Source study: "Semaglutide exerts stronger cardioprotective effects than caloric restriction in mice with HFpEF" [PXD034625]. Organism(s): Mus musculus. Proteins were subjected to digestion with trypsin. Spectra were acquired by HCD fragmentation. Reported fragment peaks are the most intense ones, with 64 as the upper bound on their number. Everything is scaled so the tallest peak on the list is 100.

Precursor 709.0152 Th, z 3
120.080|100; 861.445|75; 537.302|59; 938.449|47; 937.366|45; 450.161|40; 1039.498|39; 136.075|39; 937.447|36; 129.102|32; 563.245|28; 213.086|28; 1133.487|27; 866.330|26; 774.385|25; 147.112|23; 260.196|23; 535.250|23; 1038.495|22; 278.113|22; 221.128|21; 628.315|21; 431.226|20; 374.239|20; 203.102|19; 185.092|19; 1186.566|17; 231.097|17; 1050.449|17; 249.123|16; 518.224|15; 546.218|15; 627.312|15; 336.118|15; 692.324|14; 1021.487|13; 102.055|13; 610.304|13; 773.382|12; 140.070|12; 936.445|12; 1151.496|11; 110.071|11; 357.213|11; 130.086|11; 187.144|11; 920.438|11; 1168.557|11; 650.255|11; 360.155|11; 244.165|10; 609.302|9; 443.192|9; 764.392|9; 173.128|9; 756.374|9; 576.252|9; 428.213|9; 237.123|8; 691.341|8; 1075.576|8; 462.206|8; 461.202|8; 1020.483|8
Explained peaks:
  147.112 y1
  764.392 y6
  861.445 y7
  431.226 y7++
  1075.576 y9
  650.255 b4
  866.330 b6
  937.366 b7
  1050.449 b8
  1151.496 b9
  576.252 b9++
  129.102 y1-H2O
  130.086 y1-NH3
  1133.487 b9-H2O
  428.213 int. PSKD
  102.055 Imm-E
  110.071 Imm-H
  136.075 Imm-Y
Assignment: H[Carbamidomethyl]YYESEALTIPSKDWTK
Reliability: tentative, 45%
Alternative assignments: HYYE[Carbamidomethyl]SEALTIPSKDWTK - doubtful, 15%; [Carbamidomethyl]-HYYESEALTIPSKDWTK - doubtful, 10%
The fragments leave the site open.